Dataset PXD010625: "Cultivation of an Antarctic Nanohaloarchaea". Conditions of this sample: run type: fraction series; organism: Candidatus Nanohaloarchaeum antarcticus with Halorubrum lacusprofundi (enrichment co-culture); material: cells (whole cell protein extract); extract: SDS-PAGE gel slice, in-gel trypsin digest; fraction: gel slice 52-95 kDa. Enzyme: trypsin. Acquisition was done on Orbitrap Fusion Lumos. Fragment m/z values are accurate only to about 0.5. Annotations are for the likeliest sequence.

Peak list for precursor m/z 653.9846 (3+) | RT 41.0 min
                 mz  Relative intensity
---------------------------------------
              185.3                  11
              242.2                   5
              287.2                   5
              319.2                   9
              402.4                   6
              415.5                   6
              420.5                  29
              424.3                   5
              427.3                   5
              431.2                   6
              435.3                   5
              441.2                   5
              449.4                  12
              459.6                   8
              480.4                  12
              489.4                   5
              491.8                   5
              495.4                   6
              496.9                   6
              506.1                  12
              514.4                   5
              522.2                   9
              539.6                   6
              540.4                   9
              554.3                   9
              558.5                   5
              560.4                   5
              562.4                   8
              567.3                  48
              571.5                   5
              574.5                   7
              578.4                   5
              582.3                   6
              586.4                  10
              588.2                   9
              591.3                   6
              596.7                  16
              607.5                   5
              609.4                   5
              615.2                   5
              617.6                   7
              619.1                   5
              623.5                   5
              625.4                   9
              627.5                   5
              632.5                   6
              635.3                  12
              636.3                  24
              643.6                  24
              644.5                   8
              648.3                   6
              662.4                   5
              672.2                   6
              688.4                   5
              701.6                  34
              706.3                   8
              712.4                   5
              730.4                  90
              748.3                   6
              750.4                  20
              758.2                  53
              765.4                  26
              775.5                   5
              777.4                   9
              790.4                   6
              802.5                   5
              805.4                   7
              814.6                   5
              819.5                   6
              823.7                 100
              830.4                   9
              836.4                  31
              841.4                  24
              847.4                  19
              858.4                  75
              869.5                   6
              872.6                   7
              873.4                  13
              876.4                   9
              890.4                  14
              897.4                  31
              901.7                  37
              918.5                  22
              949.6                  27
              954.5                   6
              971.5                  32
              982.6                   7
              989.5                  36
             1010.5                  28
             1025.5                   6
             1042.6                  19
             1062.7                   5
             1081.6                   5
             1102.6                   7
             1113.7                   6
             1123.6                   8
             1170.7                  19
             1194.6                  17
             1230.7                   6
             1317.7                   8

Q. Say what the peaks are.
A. 185.3 (a2); 319.2 (y3); 402.4 (y4-H2O); 495.4 (b10(2+)); 514.4 (b5); 522.2 (y9(2+)); 567.3 (y5); 712.4 (y6-H2O); 730.4 (y6); 790.4 (b7); 819.5 (a8); 830.4 (b8-NH3); 847.4 (b8); 858.4 (y7); 918.5 (b9); 954.5 (y8-NH3); 971.5 (y8); 989.5 (b10); 1025.5 (y9-NH3); 1042.6 (y9); 1102.6 (b11); 1113.7 (y10); 1170.7 (y11); 1230.7 (b12); 1317.7 (y12)

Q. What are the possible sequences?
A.
#1 IVDGEEFGAALQYFTGSR: 0.99